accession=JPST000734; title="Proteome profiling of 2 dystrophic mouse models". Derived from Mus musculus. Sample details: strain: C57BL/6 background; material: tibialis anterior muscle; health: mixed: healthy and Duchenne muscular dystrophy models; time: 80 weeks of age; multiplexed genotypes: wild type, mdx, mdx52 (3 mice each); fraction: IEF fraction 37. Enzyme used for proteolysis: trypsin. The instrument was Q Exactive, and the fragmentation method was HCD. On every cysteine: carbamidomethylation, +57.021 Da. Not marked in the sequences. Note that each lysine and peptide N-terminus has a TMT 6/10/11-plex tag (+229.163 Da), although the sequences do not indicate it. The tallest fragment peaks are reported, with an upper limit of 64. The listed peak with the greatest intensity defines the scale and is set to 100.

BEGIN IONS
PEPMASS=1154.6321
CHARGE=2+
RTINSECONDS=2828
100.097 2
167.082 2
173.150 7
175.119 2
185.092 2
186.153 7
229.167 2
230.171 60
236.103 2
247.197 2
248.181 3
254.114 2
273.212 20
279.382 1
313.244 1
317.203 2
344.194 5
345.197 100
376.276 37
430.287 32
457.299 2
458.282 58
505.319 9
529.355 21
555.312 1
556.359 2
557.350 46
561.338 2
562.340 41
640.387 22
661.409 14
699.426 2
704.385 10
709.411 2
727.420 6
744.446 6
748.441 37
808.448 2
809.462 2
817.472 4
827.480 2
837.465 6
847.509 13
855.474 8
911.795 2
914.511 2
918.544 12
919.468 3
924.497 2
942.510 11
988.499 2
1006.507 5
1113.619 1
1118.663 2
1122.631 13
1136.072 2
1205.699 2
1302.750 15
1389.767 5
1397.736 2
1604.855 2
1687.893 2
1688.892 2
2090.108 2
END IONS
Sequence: DIVM[Oxidation]SQSPSSLAVSVGEK (almost certain)
Formula: C93[13C]8H172N22[15N]2O34S; Theoretical neutral mass: 2307.2398 Da; Error: +4.3 ppm; Matched intensity: 84%; Bond coverage: 15 of 17; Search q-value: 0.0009; Measured neutral mass: 2307.250 Da
Explained peaks:
- 167.082: int(SP-H2O)
- 185.092: int(SP)
- 230.171: cleaved tag
- 317.203: a_1
- 345.197: b_1
- 376.276: y_1
- 430.287: a_2
- 458.282: b_2
- 505.319: y_2
- 529.355: a_3
- 555.312: int(PSSLAV)
- 557.350: b_3
- 562.340: y_3
- 640.387: b_4-CH4SO
- 661.409: y_4
- 704.385: b_4
- 727.420: b_5-CH4SO
- 748.441: y_5
- 847.509: y_6
- 855.474: b_6-CH4SO
- 918.544: y_7
- 919.468: b_6
- 942.510: b_7-CH4SO
- 988.499: b_7-H2O
- 1006.507: b_7
- 1118.663: y_9
- 1122.631: p-CH4SO++
- 1205.699: y_10
- 1302.750: y_11